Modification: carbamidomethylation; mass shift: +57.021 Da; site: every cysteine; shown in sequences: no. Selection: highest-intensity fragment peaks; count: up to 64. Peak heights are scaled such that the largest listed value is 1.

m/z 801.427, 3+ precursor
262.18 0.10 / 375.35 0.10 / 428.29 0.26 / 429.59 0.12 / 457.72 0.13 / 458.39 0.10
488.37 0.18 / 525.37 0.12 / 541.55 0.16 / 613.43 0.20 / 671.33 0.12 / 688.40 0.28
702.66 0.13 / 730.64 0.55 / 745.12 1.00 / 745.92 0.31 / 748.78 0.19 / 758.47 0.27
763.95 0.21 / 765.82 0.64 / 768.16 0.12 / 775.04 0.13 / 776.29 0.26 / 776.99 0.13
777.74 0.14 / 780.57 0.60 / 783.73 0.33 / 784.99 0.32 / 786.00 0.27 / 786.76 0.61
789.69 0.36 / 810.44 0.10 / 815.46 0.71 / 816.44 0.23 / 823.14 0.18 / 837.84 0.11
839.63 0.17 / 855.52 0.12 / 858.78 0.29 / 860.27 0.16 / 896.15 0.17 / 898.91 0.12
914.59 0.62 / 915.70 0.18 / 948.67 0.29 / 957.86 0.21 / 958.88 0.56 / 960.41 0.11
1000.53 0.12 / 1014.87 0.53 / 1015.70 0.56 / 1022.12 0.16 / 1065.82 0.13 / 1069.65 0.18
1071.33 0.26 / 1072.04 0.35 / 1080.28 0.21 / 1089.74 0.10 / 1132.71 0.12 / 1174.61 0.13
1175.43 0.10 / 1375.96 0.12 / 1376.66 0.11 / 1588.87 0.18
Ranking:
  LLTEGVMGSMIDQIVGAQALIDK (strong)
Molecular formula: C104H180N26O34S2 | Theoretical neutral mass: 2401.2597 Da | Bonds covered: 10 of 22 | From protein: ABC transporter substrate-binding protein (B2M23_13675, A0AAC9QVZ9) | Observed mass: 2401.259 Da | Order not shown by the fragments: L1-V6, M7-I11, D12-Q13, Q18-A19, D22-K23
Interpreted peaks: b14^2 745.12; y8 815.46; y9 914.59; b20^2 1014.87; b17^2 858.78; b13^2 688.40; y7 758.47; b21^2 1071.33; y8 isotope 816.44; b6 613.43; y9 isotope 915.70; y4 488.37; b16^2 823.14; b11 1132.71; y3 375.35; y2 262.18

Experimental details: The origin of the sample is Eubacterium limosum. Sample conditions: strain: ATCC 8486; material: cells; medium: defined medium with 50 mM proline betaine; treatment: growth substrate proline betaine. The digestion used trypsin. MS instrument: Orbitrap Fusion. Fragment masses are of low resolution, good to about 0.5 m/z.